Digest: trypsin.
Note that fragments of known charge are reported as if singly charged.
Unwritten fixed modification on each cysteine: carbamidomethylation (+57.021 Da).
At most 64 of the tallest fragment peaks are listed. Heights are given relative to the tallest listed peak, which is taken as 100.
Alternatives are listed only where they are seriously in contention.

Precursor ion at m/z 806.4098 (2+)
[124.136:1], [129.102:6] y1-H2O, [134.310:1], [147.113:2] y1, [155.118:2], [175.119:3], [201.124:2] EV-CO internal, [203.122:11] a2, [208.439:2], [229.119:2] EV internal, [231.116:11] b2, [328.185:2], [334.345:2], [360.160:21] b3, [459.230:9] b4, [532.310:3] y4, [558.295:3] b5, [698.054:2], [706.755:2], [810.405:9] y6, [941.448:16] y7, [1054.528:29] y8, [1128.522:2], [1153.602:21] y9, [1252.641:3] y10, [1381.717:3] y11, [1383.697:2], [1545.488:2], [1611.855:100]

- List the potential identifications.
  {"VMEVVIMYDQEKK": "firm, 99%"}

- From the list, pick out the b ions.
  b2, b3, b4 and b5.

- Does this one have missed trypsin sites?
  1 left uncut: after K12.

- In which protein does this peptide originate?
  Heterogeneous nuclear ribonucleoprotein 27C isoform X1 (LOC118273972, A0A9R0EB21, Spodoptera frugiperda), residues 129 to 141 (shared; other genes: 2).

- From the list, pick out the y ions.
  y1, y4, y6, y7, y8, y9, y10 and y11.